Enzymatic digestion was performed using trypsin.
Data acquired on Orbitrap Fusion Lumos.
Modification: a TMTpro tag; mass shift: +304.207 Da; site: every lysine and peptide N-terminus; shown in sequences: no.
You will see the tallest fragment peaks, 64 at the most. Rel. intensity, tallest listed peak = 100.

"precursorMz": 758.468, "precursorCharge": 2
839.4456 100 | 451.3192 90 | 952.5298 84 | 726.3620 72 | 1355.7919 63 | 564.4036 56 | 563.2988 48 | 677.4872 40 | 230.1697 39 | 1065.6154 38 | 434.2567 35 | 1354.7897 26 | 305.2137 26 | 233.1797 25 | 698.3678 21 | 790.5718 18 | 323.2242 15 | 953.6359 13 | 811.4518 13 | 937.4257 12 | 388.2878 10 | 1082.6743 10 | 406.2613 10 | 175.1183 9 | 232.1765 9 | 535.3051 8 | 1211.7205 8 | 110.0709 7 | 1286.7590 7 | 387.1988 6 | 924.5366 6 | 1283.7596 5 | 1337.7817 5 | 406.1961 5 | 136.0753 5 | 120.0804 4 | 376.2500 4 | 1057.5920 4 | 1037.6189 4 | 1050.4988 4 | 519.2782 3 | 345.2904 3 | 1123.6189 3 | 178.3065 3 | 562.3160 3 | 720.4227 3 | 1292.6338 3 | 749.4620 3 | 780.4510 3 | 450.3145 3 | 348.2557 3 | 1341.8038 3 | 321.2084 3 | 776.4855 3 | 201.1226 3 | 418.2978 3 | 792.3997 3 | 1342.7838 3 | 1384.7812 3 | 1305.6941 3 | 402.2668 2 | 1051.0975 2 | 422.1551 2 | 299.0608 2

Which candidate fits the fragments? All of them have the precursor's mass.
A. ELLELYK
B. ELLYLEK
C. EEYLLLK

C, that is, EEYLLLK.

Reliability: secure
Fragment matches: b4 839.45, y1 451.32, b5 952.53, b3 726.36, y2 564.40, b2 563.30, y3 677.49, b6 1065.62, b1 434.26, whole tag 305.21, a3 698.37, y4 790.57, y5 953.64, a4 811.45, y6 1082.67, a1 406.26, a2 535.31, a5 924.54, internal-EYL 406.20, imm(Y) 136.08, a6 1037.62, internal-EYLL 519.28, prec-H2O^2+ 749.46